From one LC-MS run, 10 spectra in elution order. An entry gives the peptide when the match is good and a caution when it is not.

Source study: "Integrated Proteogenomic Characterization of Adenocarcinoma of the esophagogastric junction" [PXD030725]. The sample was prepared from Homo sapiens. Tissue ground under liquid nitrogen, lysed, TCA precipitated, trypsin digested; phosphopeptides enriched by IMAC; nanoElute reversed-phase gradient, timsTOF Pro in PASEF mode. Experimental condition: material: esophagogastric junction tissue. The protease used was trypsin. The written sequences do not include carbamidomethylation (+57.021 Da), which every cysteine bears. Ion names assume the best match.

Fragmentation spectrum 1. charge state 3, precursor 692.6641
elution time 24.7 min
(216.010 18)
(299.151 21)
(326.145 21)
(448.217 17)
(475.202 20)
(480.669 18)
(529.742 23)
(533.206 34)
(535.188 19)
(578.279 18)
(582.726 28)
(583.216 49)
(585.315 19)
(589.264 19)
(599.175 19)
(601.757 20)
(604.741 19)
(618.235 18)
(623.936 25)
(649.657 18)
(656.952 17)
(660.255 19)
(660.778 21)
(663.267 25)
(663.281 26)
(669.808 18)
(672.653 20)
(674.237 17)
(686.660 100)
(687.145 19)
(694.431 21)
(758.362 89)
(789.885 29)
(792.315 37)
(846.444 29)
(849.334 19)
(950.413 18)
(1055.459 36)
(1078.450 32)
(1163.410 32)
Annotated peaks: {"758.362": "y_6", "448.217": "y_7 2+", "1055.459": "y_8", "299.151": "b_5 2+", "686.660": "prec-H2O 3+"}
Leading candidate: EPVDREPVVCHPDLEER
Match confidence: good, 90%
Alternative assignments: nothing close
Formula: C87H138N26O31S
Precursor error: -1.8 ppm
Bond coverage: 4 of 16
Source protein: Tether containing UBX domain for GLUT4 (ASPSCR1, Q9BZE9)
Position in protein: 316-332
Protein's organism: Homo sapiens

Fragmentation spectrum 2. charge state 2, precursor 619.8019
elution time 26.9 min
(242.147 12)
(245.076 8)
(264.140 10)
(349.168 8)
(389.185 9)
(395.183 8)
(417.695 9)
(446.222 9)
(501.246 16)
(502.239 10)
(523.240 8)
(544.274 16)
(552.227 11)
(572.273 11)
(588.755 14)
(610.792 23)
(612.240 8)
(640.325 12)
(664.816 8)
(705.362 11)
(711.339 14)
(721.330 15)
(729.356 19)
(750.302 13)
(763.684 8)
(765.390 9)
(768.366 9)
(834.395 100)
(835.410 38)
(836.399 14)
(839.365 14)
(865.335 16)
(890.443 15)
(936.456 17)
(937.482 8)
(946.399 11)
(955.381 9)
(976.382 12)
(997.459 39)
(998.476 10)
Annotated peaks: {"349.168": "y_3", "446.222": "y_4", "834.395": "y_8", "417.695": "y_8 2+", "997.459": "y_9", "242.147": "b_2", "890.443": "b_8", "610.792": "prec-H2O 2+"}
Leading candidate: LQYPAGYPSDK
Match confidence: good, 90%
Alternative assignments: nothing close
Formula: C57H83N13O18
Precursor error: -7.0 ppm
Bond coverage: 4 of 10
Source protein: E3 ubiquitin-protein ligase UHRF2 (UHRF2, Q96PU4)
Position in protein: 635-645
Protein's organism: Homo sapiens

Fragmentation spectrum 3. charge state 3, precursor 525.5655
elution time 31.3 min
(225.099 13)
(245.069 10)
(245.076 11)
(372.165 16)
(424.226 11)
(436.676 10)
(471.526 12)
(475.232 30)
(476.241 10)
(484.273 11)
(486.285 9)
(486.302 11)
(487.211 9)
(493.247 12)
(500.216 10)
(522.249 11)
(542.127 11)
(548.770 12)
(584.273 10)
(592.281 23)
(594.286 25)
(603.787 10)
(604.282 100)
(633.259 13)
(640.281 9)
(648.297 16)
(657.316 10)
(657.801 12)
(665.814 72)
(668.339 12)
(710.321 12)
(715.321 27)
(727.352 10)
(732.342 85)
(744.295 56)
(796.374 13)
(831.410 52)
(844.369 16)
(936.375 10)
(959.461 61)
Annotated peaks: {"604.282": "y_4", "732.342": "y_5", "831.410": "y_6", "959.461": "y_7", "548.770": "y_8 2+", "592.281": "y_9 2+", "665.814": "y_10 2+", "245.076": "b_2", "744.295": "b_6", "715.321": "y_5-NH3", "225.099": "SH internal", "372.165": "FSH internal"}
Leading candidate: DEFSHQVQEWNR
Match confidence: firm, 99%
Alternative assignments: nothing close
Formula: C68H95N21O23
Precursor error: -10.3 ppm
Bond coverage: 7 of 11
Source protein: Transcription elongation factor SPT6 (SUPT6H, Q7KZ85)
Position in protein: 696-707
Protein's organism: Homo sapiens

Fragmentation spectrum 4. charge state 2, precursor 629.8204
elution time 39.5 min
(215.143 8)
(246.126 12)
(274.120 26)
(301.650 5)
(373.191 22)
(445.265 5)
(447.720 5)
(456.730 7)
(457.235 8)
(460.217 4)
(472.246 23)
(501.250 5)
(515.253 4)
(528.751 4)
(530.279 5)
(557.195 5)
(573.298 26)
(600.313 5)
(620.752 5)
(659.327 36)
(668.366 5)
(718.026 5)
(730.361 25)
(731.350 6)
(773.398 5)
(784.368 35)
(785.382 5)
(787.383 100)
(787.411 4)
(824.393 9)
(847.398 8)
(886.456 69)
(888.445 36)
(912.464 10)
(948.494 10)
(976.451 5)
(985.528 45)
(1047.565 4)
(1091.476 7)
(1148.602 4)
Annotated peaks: {"659.327": "y_6", "730.361": "y_7", "787.383": "y_8", "886.456": "y_9", "985.528": "y_10", "274.120": "b_2", "373.191": "b_3", "600.313": "b_6", "246.126": "a_2"}
Leading candidate: CLVVGAGPCGLR
Match confidence: good, 90%
Alternative assignments: nothing close
Formula: C52H91N17O15S2
Precursor error: -4.7 ppm
Bond coverage: 5 of 11
Source protein: [F-actin]-monooxygenase MICAL1 (MICAL1, Q8TDZ2)
Position in protein: 87-98
Protein's organism: Homo sapiens

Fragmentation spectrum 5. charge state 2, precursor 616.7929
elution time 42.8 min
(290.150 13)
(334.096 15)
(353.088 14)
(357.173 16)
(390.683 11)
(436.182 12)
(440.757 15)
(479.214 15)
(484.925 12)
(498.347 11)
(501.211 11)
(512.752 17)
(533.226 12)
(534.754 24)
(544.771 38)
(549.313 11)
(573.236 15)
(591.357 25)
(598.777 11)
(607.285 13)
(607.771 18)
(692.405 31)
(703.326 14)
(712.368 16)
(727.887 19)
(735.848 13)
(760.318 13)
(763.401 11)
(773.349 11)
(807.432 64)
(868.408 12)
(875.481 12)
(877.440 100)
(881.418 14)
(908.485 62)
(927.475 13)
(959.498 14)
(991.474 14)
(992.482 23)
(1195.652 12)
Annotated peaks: {"290.150": "y_2", "877.440": "y_7", "991.474": "y_8", "544.771": "y_9 2+", "436.182": "b_5-NH3", "703.326": "PFEITD internal"}
Leading candidate: GSPNPFEITDR
Match confidence: good, 90%
Alternative assignments: nothing close
Formula: C53H81N15O19
Precursor error: -9.8 ppm
Bond coverage: 4 of 10
Source protein: Transmembrane protein 104 (TMEM104, Q8NE00)
Position in protein: 119-129
Protein's organism: Homo sapiens
Probably co-isolated: YCTDTGVLFR [z=2] - y_5 591.357, y_6 692.405, y_7 807.432, y_8 908.485

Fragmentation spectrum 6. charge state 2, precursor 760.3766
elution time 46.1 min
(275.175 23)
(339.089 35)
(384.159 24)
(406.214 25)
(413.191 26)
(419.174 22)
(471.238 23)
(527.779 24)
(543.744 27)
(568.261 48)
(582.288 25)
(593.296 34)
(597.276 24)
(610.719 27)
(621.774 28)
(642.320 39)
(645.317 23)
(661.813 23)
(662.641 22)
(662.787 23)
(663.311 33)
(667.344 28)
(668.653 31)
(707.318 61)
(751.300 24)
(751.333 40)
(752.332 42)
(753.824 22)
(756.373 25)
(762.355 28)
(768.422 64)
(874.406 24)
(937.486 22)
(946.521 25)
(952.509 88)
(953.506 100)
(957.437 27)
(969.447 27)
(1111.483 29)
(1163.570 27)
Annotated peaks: {"768.422": "y_7", "952.509": "y_9", "568.261": "b_5", "752.332": "b_7", "597.276": "y_11-NH3 2+", "953.506": "y_9 isotope"}
Leading candidate: (pyro)-QVVEEPSPQLPADK
Match confidence: tentative, 60%
Alternative assignments: other - tentative, 40%

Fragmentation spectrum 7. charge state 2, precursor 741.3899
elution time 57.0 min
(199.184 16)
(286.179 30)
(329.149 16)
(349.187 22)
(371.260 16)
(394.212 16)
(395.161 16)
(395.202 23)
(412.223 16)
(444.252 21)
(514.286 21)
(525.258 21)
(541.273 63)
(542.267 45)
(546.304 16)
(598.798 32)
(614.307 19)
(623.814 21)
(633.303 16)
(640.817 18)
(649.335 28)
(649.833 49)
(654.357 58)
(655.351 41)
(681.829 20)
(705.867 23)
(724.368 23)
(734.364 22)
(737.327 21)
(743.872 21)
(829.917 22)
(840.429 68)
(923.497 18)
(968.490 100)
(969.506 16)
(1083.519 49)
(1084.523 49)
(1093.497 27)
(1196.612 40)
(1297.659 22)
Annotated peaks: {"412.223": "y_3", "541.273": "y_4", "654.357": "y_5", "840.429": "y_6", "968.490": "y_7", "1083.519": "y_8", "542.267": "y_8 2+", "1196.612": "y_9", "598.798": "y_9 2+", "1297.659": "y_10", "649.335": "y_10 2+", "705.867": "y_11 2+", "286.179": "b_3", "514.286": "b_5", "395.202": "y_3-NH3", "640.817": "y_10-NH3 2+", "923.497": "b_8-H2O", "1084.523": "y_8 isotope"}
Leading candidate: ALTLDQWLEQHK
Match confidence: firm, 99%
Alternative assignments: nothing close
Formula: C67H104N18O20
Precursor error: -1.5 ppm
Bond coverage: 9 of 11
Source protein: NmrA-like family domain-containing protein 1 (NMRAL1, Q9HBL8)
Position in protein: 282-293
Protein's organism: Homo sapiens

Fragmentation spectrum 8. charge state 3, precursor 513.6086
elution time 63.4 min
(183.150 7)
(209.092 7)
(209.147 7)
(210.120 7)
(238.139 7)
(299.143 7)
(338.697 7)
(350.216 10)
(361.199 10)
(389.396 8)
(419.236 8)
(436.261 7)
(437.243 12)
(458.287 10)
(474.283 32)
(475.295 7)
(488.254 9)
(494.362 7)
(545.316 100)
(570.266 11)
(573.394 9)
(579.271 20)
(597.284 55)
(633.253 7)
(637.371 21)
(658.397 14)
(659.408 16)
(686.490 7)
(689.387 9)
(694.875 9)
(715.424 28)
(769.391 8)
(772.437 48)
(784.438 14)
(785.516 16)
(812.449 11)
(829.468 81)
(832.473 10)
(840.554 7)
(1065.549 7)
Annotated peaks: {"361.199": "y_2", "474.283": "y_3", "545.316": "y_4", "658.397": "y_5", "715.424": "y_6", "772.437": "y_7", "829.468": "y_8", "350.216": "b_3", "437.243": "b_4", "597.284": "b_5", "299.143": "b_5 2+", "1065.549": "b_11", "812.449": "y_8-NH3", "419.236": "b_4-H2O", "210.120": "b_4-H2O 2+", "579.271": "b_5-H2O"}
Leading candidate: HVLSCLGGGLALWR
Match confidence: firm, 99%
Alternative assignments: nothing close
Formula: C69H111N21O17S
Precursor error: -9.6 ppm
Bond coverage: 10 of 13
Source protein: Interferon regulatory factor 3 (IRF3, Q14653)
Position in protein: 263-276
Protein's organism: Homo sapiens

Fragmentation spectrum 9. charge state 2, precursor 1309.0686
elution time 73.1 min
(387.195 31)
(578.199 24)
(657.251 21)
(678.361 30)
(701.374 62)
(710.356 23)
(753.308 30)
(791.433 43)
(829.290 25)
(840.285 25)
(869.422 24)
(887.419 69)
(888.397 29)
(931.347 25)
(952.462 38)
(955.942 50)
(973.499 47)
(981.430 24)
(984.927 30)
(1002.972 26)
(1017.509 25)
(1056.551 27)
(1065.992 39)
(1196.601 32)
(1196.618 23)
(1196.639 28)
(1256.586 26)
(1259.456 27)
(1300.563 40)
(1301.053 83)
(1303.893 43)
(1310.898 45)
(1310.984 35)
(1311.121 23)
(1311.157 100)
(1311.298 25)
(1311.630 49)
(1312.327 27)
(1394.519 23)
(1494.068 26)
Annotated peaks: {"387.195": "y_3", "887.419": "y_8", "1196.618": "y_11", "578.199": "b_5", "869.422": "y_8-H2O", "1300.563": "prec-NH3 2+", "1301.053": "prec-NH3 2+ isotope"}
Leading candidate: CCGVTDYTDWYPVLGENTVPDR
Match confidence: tentative, 60%
Alternative assignments: other - tentative, 40%

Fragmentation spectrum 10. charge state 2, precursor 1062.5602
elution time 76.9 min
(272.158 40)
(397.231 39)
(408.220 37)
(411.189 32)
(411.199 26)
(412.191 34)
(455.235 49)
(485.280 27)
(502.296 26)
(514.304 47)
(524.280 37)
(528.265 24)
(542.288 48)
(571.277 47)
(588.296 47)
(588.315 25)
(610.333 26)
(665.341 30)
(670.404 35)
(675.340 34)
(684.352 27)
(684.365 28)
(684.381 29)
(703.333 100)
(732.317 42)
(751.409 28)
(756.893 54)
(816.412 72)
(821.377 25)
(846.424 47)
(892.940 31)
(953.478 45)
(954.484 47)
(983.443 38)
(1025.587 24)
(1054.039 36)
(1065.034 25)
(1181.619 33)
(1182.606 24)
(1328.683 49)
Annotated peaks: {"588.315": "y_5", "703.333": "y_6", "816.412": "y_7", "953.478": "y_8", "542.288": "b_6", "684.365": "b_8", "571.277": "y_5-NH3", "411.199": "b_5-H2O", "524.280": "b_6-H2O", "1054.039": "prec-NH3 2+", "272.158": "SAL internal", "954.484": "y_8 isotope"}
Leading candidate: AAQSALAAIFNLHLDQTPSR
Match confidence: good, 90%
Alternative assignments: nothing close
Formula: C93H150N28O29
Precursor error: -3.1 ppm
Bond coverage: 6 of 19
Source protein: Double-stranded RNA-specific editase 1 (ADARB1, P78563)
Position in protein: 288-307
Protein's organism: Homo sapiens